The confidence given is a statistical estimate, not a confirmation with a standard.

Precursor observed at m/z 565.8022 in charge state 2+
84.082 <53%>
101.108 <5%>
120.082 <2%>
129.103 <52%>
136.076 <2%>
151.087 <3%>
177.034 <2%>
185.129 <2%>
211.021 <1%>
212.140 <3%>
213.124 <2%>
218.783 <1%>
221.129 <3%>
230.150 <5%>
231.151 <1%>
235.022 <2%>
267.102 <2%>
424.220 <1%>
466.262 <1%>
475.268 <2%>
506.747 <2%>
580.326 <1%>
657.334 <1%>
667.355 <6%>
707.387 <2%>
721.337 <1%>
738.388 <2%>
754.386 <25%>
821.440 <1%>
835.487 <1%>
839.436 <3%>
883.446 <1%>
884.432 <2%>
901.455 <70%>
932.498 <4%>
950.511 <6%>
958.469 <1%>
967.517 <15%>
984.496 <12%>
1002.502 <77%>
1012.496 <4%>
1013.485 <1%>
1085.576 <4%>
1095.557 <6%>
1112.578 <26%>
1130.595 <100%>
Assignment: KTFSSRKNY
Estimated confidence: high, 99%
Mods: none
Elemental formula: C50H79N15O15
Calculated monoisotopic mass: 1129.5880 Da
Share of listed intensity explained: 73%
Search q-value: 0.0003
Protein's organism: Homo sapiens
Precursor neutral mass: 1129.590 Da
Fragment assignments:
  84.082 immonium K-NH3
  101.108 a1
  120.082 immonium F
  136.076 immonium Y
  212.140 b2-H2O
  213.124 b2-NH3
  230.150 b2
  231.151 b2 isotope
  424.220 y3
  466.262 b8-H2O++
  475.268 b8++
  580.326 y4
  667.355 y5
  707.387 b6
  754.386 y6
  835.487 b7
  883.446 y7-H2O
  884.432 y7-NH3
  901.455 y7
  932.498 b8-NH3
  984.496 y8-H2O
  1002.502 y8
  1130.595 precursor

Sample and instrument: The sample was obtained from Homo sapiens. The sample: extract: MHC class I immunoprecipitated peptides. No protease was used to prepare these peptides. Measurements were performed with orbitrap as the instrument.